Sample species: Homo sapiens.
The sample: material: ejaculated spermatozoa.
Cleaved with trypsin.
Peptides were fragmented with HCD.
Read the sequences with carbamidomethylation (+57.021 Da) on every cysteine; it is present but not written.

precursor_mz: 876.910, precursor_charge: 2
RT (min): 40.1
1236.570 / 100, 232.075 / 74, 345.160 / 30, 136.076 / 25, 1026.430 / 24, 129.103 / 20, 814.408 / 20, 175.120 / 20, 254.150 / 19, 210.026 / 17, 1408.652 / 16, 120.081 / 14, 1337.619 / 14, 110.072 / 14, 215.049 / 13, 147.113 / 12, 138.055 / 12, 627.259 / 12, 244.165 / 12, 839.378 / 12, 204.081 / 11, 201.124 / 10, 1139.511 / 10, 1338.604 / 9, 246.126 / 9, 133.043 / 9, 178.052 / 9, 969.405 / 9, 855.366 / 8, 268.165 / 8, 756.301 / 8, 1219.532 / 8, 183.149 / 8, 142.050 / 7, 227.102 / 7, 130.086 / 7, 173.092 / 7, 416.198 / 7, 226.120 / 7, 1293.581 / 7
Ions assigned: y1 at 175.120, y4 at 627.259, y5 at 756.301, y6 at 855.366, y7 at 969.405, y8 at 1026.430, y9 at 1139.511, y10 at 1236.570, y11 at 1337.619, y12 at 1408.652, b2 at 232.075, b3 at 345.160, b4 at 416.198, y10-NH3 at 1219.532, a2 at 204.081, int. AT at 173.092, int. PLG at 268.165, immonium C(cam) at 133.043, immonium Y at 136.076
Ranking:
1. ACIATPLGNVEECYR: firm, 99%
PTMs: only the fixed ones | Calculated monoisotopic mass: 1751.7971 Da | Bonds covered: 11 of 14 | Protein match: Cilia- and flagella-associated protein 119 (CFAP119, A1A4V9) | Organism: Homo sapiens | Neutral mass: 1751.805 Da